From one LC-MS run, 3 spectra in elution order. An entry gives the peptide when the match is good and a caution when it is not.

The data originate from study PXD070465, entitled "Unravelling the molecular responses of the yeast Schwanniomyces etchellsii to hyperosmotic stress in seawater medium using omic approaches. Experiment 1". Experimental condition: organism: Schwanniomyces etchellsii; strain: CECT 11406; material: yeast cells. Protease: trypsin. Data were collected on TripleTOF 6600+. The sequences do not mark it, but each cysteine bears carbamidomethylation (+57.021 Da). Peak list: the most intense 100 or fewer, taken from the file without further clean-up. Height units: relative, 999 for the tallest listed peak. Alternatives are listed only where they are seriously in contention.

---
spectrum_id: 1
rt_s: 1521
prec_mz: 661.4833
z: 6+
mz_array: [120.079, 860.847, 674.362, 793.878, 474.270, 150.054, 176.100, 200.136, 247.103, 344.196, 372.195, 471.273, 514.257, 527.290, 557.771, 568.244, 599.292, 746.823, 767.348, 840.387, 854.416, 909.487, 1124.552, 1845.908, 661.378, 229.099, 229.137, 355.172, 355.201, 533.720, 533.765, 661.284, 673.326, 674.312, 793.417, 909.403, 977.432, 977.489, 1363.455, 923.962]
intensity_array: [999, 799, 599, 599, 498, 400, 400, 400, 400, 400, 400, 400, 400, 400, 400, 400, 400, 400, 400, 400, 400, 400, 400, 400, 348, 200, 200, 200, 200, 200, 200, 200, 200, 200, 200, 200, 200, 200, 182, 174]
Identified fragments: 527.290 [y5], 372.195 [y7++], 977.489 [y9], 1124.552 [y10], 1845.908 [y16], 674.362 [b6], 471.273 [b4-H2O], 120.079 [immonium F]
Putative peptide: ELFVNANDGSNEGIYHETKPYFSVQFHPESTPGPR, 60%

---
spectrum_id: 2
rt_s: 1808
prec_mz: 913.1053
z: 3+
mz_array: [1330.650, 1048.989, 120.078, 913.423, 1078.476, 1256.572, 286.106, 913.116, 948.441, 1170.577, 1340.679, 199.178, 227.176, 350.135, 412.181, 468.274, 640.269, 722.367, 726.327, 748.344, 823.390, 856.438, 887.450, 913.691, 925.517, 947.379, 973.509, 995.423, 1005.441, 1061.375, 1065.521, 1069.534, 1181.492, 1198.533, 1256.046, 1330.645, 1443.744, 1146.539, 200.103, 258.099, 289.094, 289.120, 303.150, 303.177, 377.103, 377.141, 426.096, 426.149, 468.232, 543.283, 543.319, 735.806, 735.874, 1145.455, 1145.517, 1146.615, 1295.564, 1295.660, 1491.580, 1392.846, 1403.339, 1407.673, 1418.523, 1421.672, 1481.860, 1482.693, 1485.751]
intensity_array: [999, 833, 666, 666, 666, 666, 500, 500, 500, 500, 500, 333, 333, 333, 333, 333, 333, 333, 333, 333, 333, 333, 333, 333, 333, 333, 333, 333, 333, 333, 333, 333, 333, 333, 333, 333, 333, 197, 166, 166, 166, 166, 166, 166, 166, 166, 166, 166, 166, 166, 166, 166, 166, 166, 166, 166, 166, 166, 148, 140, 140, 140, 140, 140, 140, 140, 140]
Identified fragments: 1330.650 [y12], 1443.744 [y13], 722.367 [y13++], 1198.533 [y21++], 1256.046 [y22++], 227.176 [b2], 543.283 [b5], 1407.673 [b12], 199.178 [a2], 120.078 [immonium F]
Putative peptide: ILDNSVSCEEFLPDGIHFSPAAYR, 60%

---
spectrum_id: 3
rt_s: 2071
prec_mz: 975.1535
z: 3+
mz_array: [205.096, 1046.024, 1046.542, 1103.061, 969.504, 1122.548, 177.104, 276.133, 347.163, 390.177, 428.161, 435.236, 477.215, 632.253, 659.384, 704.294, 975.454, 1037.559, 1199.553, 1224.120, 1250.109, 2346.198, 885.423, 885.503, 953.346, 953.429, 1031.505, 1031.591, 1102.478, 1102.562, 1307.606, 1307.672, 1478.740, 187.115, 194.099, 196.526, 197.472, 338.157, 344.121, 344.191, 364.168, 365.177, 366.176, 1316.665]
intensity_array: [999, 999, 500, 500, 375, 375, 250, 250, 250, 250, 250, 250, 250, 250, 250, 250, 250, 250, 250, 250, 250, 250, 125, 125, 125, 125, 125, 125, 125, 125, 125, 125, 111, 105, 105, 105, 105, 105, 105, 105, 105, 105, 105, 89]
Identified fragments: 969.504 [y8], 1199.553 [y10], 1046.024 [y19++], 1102.562 [y20++], 2346.198 [y22], 1224.120 [y23++], 205.096 [b2], 276.133 [b3], 390.177 [b4], 477.215 [b5], 1031.505 [b11], 177.104 [a2], 435.236 [internal-PTVH]
Putative peptide: GFANSTAAIPTVHVGSTIDDFYNDVLAK, 90%
Calculated mass: 2922.4400 Da
Explained intensity: 45%
Order not fixed by the main ion series: G1-F2, P10-T11, V12-I18, F21-K28